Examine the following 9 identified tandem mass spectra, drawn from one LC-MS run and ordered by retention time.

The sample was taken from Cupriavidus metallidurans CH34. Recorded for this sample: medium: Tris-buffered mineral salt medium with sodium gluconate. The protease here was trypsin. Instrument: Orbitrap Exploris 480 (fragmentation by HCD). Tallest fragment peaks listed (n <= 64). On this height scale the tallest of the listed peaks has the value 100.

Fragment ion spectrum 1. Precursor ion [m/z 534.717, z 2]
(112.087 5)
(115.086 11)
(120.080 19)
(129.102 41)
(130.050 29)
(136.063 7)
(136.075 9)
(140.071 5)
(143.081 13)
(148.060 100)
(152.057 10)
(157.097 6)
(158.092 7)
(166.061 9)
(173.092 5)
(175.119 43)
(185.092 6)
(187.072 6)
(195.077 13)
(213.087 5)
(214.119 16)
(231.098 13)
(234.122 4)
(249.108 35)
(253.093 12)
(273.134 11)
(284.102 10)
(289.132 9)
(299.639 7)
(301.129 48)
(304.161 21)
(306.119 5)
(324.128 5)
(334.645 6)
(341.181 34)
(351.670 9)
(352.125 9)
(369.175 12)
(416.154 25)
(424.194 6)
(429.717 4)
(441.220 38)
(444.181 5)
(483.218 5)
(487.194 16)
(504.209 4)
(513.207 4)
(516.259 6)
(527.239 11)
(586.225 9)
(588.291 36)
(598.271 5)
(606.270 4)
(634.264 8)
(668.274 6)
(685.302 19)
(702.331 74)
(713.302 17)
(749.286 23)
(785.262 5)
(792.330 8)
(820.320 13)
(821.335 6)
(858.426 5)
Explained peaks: 148.060 = y1 +E; 249.108 = y2 +T; 301.129 = b2 +YH; 416.154 = b3 +D; 487.194 = b4 +A; 634.264 = b5 +F; 749.286 = b6 +D; 820.320 = b7 +A; 130.050 = y1-H2O; 231.098 = y2-H2O; 444.181 = y8-H2O++; 273.134 = a2; 606.270 = a5; 792.330 = a7; 324.128 = HDA internal; 120.080 = F immonium; 136.075 = Y immonium
Putative IDs:
#1 YHDAFDATE [99%]
Backbone bonds with an ion: 7 of 8

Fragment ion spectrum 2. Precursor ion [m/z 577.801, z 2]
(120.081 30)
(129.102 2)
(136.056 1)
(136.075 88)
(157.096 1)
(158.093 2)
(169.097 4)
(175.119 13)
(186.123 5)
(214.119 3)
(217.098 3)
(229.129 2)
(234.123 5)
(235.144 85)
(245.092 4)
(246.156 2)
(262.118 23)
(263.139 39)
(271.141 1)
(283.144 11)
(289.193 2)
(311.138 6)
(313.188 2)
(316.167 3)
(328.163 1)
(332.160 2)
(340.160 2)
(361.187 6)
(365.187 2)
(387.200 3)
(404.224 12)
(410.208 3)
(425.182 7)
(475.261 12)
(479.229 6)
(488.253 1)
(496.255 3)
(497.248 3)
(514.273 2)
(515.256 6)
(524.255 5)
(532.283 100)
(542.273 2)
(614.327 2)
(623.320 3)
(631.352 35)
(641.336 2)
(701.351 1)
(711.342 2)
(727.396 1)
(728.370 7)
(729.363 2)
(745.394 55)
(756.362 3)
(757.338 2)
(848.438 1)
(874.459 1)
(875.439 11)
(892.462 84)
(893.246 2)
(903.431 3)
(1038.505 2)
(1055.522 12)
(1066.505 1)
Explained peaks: 175.119 = y1 +R; 246.156 = y2 +A; 404.224 = y4 +GT; 475.261 = y5 +A; 532.283 = y6 +G; 631.352 = y7 +V; 745.394 = y8 +N; 892.462 = y9 +F; 1055.522 = y10 +Y; 263.139 = b2 +VY; 410.208 = b3 +F; 524.255 = b4 +N; 623.320 = b5 +V; 158.093 = y1-NH3; 229.129 = y2-NH3; 387.200 = y4-NH3; 514.273 = y6-H2O; 515.256 = y6-NH3; 614.327 = y7-NH3; 728.370 = y8-NH3; 874.459 = y9-H2O; 875.439 = y9-NH3; 1038.505 = y10-NH3; 235.144 = a2; 496.255 = a4; 129.102 = VG-CO internal; 157.096 = VG internal; 186.123 = NV-CO internal; 214.119 = NV internal; 234.123 = FN-CO internal; 262.118 = FN internal; 271.141 = NVG internal; 283.144 = YF-CO internal; 311.138 = YF internal; 361.187 = FNV internal; 425.182 = YFN internal; 120.081 = F immonium; 136.075 = Y immonium
Putative IDs:
#1 VYFNVGAGTAR [99%]
Backbone bonds with an ion: 9 of 10

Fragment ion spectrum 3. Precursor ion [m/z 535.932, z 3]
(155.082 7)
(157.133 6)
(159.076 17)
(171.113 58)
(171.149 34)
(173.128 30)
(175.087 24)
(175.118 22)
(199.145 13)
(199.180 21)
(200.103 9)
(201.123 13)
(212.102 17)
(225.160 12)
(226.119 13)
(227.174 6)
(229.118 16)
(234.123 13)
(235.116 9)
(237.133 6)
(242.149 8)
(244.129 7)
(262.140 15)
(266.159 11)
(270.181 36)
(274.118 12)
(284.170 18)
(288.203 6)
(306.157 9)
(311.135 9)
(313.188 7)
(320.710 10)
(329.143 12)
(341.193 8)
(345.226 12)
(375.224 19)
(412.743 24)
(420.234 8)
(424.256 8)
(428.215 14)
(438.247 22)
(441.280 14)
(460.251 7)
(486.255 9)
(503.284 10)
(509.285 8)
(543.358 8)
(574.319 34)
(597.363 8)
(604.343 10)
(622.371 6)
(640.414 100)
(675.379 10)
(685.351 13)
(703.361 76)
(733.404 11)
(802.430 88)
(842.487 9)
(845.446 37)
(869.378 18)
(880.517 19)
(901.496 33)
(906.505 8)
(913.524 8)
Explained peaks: 341.193 = y3 +HGK; 438.247 = y4 +P; 509.285 = y5 +A; 622.371 = y6 +L; 906.505 = y9 +GVQ; 420.234 = y4-H2O; 733.404 = y7-NH3; 234.123 = a2
Putative IDs:
#1 NFM[Oxidation]GAYGVQLAPHGK [90%]
Backbone bonds with an ion: 5 of 14
Probable second peptide in the scan: GLVVEAQLDK, 2+, precursor 536.31. Ions: 171.113 = b2; 262.140 = y2; 270.181 = b3; 375.224 = y3; 503.284 = y4; 574.319 = y5; 703.361 = y6; 802.430 = y7; 901.496 = y8

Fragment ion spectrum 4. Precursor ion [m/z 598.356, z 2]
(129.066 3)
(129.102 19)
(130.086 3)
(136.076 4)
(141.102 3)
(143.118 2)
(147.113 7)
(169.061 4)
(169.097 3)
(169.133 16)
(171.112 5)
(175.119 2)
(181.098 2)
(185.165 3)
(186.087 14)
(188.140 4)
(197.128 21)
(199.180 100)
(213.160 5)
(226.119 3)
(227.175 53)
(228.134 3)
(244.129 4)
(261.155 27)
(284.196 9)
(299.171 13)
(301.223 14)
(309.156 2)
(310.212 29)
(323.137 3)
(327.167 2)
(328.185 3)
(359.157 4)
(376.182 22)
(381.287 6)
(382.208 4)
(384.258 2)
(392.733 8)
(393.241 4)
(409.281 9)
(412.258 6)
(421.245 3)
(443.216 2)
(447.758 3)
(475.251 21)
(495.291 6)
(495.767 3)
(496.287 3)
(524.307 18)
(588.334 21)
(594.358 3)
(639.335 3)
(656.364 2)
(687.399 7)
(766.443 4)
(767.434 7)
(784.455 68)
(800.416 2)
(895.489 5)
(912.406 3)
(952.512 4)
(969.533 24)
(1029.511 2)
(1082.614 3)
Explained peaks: 147.113 = y1 +K; 261.155 = y2 +N; 376.182 = y3 +D; 475.251 = y4 +V; 588.334 = y5 +L; 687.399 = y6 +V; 784.455 = y7 +P; 392.733 = y7++; 969.533 = y9 +GQ; 1082.614 = y10 +L; 227.175 = b2 +LL; 284.196 = b3 +G; 412.258 = b4 +Q; 129.102 = y1-H2O; 130.086 = y1-NH3; 244.129 = y2-NH3; 359.157 = y3-NH3; 766.443 = y7-H2O; 767.434 = y7-NH3; 895.489 = y8-NH3; 447.758 = y8-H2O++; 952.512 = y9-NH3; 199.180 = a2; 384.258 = a4; 143.118 = LG-CO internal; 169.133 = PV-CO internal; 171.112 = LG internal; 185.165 = VL-CO internal; 186.087 = GQ internal; 197.128 = PV internal; 213.160 = VL internal; 226.119 = QP internal; 299.171 = LGQ internal; 310.212 = PVL internal; 328.185 = LVD internal; 382.208 = GQPV internal; 409.281 = PVLV internal; 524.307 = PVLVD internal
Putative IDs:
#1 LLGQPVLVDNK [99%]
Backbone bonds with an ion: 10 of 10

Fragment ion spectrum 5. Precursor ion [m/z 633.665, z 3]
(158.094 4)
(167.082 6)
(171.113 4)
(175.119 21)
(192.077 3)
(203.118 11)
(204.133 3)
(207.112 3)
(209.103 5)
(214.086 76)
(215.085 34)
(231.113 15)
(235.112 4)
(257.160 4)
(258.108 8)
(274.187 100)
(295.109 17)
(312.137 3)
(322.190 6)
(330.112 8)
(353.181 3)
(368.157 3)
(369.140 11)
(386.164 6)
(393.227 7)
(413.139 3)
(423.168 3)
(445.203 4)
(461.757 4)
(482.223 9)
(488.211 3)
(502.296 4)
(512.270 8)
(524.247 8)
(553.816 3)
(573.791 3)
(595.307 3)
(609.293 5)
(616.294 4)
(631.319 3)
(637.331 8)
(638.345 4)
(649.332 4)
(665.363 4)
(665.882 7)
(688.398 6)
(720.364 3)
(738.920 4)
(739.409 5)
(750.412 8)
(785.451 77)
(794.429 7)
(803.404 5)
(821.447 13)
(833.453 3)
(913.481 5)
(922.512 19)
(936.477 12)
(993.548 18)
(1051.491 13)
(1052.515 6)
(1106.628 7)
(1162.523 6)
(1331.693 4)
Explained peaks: 175.119 = y1 +R; 274.187 = y2 +V; 502.296 = y4 +ID; 688.398 = y6 +SV; 785.451 = y7 +P; 393.227 = y7++; 922.512 = y8 +H; 461.757 = y8++; 993.548 = y9 +A; 1106.628 = y10 +L; 553.816 = y10++; 738.920 = y13++ +EQL; 295.109 = b2 +FM[Oxidation]; 423.168 = b3 +Q; 158.094 = y1-NH3; 257.160 = y2-NH3; 665.882 = y12-NH3++; 794.429 = y14-NH3++; 231.113 = b2-CH4SO; 488.211 = b4-CH4SO; 913.481 = b8-CH4SO; 209.103 = AH internal; 258.108 = QE internal; 368.157 = QEQ-H2O internal; 386.164 = QEQ internal; 512.270 = PSVID internal
Putative IDs:
#1 FM[Oxidation]QEQLLAHPSVIDVR [99%]
Backbone bonds with an ion: 10 of 15

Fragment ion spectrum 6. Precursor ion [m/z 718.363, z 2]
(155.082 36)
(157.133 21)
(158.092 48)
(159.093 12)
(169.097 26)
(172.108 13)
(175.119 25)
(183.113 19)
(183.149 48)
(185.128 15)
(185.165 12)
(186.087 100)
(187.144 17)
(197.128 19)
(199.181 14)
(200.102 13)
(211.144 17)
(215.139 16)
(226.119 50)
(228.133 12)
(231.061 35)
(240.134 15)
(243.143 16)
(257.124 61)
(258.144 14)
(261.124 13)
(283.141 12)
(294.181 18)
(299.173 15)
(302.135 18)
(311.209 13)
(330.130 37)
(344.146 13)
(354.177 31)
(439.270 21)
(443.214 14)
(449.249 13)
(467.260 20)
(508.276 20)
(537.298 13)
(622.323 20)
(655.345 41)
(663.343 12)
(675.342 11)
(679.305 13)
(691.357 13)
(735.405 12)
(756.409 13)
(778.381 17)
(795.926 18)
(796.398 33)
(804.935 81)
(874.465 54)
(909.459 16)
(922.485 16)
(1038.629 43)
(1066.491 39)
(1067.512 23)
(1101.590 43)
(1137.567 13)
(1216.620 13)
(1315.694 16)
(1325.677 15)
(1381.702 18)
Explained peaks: 294.181 = y2 +FK; 909.459 = y7; 1137.567 = y9 +DL; 186.087 = b2 +NA; 299.173 = b3 +L; 778.381 = y6-NH3; 158.092 = a2
Putative IDs:
#1 NALDLNMQLEFK [90%]
Backbone bonds with an ion: 4 of 11

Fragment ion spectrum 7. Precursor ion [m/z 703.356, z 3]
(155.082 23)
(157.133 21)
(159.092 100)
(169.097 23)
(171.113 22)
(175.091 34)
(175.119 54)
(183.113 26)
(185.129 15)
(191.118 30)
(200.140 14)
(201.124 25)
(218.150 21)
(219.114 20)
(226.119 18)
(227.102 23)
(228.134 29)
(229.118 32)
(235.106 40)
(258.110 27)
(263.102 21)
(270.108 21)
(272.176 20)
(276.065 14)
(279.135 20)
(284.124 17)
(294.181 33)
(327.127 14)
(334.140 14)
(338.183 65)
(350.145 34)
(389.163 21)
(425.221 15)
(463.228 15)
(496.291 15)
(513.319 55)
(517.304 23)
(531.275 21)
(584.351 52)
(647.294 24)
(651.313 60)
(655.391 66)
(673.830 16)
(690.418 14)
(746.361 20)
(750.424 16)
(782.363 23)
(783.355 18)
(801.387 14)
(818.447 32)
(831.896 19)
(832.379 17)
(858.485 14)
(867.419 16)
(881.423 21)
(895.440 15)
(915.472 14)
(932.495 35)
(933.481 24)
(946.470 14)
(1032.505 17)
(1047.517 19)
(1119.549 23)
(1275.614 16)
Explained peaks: 175.119 = y1 +R; 513.319 = y4 +PLQ; 584.351 = y5 +A; 655.391 = y6 +A; 818.447 = y7 +Y; 932.495 = y8 +N; 155.082 = b2 +GP; 801.387 = b8; 496.291 = y4-NH3; 915.472 = y8-NH3
Putative IDs:
#1 GPM[Oxidation]LDLASFEVNYAAPLQR [90%]
Backbone bonds with an ion: 8 of 18

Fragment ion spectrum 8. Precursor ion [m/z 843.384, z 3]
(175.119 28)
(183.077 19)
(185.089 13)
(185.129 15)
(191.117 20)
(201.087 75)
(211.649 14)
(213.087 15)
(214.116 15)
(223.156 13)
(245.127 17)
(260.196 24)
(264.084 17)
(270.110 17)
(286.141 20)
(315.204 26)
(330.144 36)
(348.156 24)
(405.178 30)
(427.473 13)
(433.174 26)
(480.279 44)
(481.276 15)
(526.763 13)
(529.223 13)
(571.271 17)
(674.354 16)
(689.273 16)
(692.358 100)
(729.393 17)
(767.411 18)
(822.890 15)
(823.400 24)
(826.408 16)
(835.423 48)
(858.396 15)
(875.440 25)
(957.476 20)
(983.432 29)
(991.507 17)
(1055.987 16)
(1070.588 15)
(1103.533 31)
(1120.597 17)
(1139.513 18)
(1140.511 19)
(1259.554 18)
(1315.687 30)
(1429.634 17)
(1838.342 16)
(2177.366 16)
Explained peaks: 260.196 = y2 +IK; 480.279 = y4 +GY; 692.358 = y6 +PD; 823.400 = y7 +M; 983.432 = y8 +C[Carbamidomethyl]; 1139.513 = y10 +GV; 201.087 = b2 +EA; 348.156 = b3 +F; 674.354 = y6-H2O; 822.890 = y15-H2O++; 183.077 = b2-H2O; 330.144 = b3-H2O; 270.110 = PDG internal; 286.141 = GDL internal; 433.174 = PDGY internal; 1140.511 = y10 isotope
Putative IDs:
#1 EAFAGGWFHTGDLGVC[Carbamidomethyl]MPDGYIK [90%]
Backbone bonds with an ion: 8 of 22

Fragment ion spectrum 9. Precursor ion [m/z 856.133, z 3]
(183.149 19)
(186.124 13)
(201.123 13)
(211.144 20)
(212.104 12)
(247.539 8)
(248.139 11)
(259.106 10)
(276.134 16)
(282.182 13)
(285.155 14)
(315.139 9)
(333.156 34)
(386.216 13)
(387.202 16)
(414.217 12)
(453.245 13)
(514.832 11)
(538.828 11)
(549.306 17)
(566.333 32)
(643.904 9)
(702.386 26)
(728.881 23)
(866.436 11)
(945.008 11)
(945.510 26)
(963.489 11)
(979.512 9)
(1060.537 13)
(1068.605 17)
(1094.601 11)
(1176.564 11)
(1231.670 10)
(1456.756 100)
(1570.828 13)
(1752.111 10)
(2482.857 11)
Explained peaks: 702.386 = y7; 945.510 = y9 +KD; 1060.537 = y10 +D; 1456.756 = y13 +PWI; 728.881 = y13++; 276.134 = b2 +QF; 333.156 = b3 +G; 259.106 = b2-NH3; 414.217 = b4-H2O; 248.139 = a2; 183.149 = PL-CO internal; 211.144 = PL internal; 282.182 = PLA internal; 285.155 = GNL internal; 453.245 = PLAGN internal; 566.333 = PLAGNL internal
Putative IDs:
#1 QFGVPLAGNLIPWIDKDLGNGVSR [90%]
Backbone bonds with an ion: 6 of 23